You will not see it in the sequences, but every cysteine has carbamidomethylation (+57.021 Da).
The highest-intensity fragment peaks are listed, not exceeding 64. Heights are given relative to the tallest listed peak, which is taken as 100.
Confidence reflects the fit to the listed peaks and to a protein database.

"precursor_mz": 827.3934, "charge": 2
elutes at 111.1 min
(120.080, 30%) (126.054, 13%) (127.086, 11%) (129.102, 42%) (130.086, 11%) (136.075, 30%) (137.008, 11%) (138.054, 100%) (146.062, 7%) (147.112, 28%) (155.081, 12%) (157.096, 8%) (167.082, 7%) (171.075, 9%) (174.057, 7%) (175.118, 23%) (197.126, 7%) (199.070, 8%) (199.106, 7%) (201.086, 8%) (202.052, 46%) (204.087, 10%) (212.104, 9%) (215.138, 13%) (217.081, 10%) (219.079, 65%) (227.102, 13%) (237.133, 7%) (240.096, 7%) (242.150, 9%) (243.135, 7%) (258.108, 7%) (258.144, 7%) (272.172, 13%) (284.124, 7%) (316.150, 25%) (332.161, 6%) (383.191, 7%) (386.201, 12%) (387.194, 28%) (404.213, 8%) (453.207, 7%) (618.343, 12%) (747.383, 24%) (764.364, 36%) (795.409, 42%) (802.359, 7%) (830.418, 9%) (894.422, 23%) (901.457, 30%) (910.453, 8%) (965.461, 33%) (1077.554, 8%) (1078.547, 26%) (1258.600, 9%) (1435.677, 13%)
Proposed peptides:
1. AM(ox)LDELAM(ox)ETLQEK: 90%
PTMs: oxidation on M2 and oxidation on M8
Error: +5.1 ppm
Backbone bonds with an ion: 9 of 13
Fragment assignments: y1-H2O = 129.102, y1-NH3 = 130.086, y1 = 147.112, b2-CH4SO = 155.081, b2 = 219.079, y2-H2O = 258.144, b3 = 332.161, b4-CH4SO = 383.191, y3-H2O = 386.201, y3-NH3 = 387.194, y3 = 404.213, y5 = 618.343, y6 = 747.383, y7-CH4SO = 830.418, y7 = 894.422, y8-CH4SO = 901.457, y8 = 965.461, y9 = 1078.547, y12 = 1435.677

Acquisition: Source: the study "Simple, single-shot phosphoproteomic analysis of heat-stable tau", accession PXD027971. Organisms in this study: Macaca mulatta and Rattus norvegicus. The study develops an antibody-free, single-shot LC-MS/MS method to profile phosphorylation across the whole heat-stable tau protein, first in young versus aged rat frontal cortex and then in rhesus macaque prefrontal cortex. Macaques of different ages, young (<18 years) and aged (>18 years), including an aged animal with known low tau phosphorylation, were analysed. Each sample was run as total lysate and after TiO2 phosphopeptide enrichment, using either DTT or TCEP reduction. Recorded for this sample: material: dorsolateral prefrontal cortex; time: 15.5 years of age; age group: young; extract: heat-stable fraction, total lysate (unenriched). The protease used was trypsin. Acquisition was done on Q Exactive.